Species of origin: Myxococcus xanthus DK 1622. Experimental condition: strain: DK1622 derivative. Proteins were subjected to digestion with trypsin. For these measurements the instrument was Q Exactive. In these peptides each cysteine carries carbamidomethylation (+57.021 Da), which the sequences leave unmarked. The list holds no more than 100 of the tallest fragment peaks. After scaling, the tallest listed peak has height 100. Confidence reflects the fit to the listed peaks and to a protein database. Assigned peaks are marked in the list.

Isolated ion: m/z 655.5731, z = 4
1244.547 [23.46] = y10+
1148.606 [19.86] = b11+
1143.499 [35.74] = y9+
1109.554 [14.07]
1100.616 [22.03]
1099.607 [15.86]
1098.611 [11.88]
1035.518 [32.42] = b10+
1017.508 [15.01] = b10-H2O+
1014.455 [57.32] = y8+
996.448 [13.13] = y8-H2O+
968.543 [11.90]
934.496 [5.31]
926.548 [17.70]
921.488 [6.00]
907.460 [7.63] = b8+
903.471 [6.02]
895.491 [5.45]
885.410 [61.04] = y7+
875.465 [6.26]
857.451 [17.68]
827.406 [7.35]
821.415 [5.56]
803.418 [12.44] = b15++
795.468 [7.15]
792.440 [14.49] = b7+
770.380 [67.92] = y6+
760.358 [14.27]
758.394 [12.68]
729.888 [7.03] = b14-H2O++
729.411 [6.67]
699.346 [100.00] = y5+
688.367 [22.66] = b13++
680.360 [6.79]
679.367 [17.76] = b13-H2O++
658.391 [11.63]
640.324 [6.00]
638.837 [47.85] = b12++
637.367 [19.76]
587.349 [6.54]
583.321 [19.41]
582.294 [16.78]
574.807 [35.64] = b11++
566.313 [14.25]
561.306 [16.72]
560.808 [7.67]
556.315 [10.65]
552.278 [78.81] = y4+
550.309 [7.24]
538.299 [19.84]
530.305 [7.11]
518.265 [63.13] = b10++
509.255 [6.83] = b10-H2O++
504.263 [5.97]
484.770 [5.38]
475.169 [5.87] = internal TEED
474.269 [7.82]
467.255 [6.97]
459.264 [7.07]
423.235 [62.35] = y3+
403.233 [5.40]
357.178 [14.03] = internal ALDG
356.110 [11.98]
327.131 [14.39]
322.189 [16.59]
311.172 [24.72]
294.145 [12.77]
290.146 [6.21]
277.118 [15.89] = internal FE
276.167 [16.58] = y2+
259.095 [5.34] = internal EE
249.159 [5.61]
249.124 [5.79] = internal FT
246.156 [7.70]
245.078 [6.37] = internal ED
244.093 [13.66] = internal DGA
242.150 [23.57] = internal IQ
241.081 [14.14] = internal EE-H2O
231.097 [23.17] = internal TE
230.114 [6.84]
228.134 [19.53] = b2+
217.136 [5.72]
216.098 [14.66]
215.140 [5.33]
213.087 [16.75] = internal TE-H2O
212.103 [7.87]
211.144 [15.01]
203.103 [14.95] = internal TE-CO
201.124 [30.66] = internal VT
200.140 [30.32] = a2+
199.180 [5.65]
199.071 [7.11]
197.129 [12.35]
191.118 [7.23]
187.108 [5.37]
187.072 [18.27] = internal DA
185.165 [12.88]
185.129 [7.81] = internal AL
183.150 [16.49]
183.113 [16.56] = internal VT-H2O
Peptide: NLHKDALDGAIQVTEEDAFEFTR
Estimated confidence: 99%
Bond coverage: 15 of 22; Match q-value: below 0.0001; Species: Myxococcus xanthus; Observed mass: 2618.263 Da; Residues whose order the peaks leave open: N1-L2, H3-L7, G9-A10, T22-R23